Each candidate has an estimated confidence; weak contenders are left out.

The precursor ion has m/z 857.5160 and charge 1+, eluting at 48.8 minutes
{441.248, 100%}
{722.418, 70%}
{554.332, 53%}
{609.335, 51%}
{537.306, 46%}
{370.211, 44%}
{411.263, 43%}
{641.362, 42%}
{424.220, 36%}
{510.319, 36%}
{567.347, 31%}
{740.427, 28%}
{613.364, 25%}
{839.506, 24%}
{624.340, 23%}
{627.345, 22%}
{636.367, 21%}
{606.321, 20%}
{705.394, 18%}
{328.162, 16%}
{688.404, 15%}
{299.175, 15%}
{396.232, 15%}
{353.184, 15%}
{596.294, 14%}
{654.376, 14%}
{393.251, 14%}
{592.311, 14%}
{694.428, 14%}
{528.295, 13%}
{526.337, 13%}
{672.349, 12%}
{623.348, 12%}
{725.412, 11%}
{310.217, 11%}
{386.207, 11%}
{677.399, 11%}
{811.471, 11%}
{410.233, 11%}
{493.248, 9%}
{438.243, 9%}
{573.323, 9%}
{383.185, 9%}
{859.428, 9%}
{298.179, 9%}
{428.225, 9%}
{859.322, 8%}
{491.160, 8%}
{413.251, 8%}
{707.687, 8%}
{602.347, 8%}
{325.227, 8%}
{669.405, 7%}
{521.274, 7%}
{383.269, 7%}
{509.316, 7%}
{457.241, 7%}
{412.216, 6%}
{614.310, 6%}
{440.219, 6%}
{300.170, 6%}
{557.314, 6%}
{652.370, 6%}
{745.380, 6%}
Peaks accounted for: y6 602.35 | b4 370.21 | b5 +A 441.25 | b6 +I 554.33 | b7 +S 641.36 | b8 +V 740.43 | b4-NH3 353.18 | b5-NH3 424.22 | b6-NH3 537.31 | b7-H2O 623.35 | b7-NH3 624.34 | b8-H2O 722.42 | a5 413.25 | a6 526.34 | a7 613.36 | prec-H2O 839.51 | internal IAN 299.18 | internal NAIS 386.21
Likeliest peptide: AIANAISVV - 99%
Mods: none
Calculated mass: 856.5018 Da
Precursor mass error: +8.1 ppm
Backbone bonds with an ion: 6 of 8
Protein match: E3 ubiquitin-protein ligase UBR5 (UBR5, O95071)
Residues: 961-969
Observed mass: 856.509 Da

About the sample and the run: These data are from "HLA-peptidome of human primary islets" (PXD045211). Derived from Homo sapiens. The study asks how interferon-alpha changes the HLA class I peptide repertoire presented by pancreatic beta cells, relevant to type 1 diabetes. This dataset holds the validation arm: HLA-I-bound peptides eluted from untreated primary human islet preparations from two non-diabetic donors, each injected twice. Conditions of this sample: material: pancreatic islets; clinical group: non-diabetic donor; treatment: none (untreated); extract: HLA class I-bound peptides (W6/32 immunoprecipitation). Was there a digestion step? No, the peptides were measured without protease treatment. Data were collected on timsTOF SCP.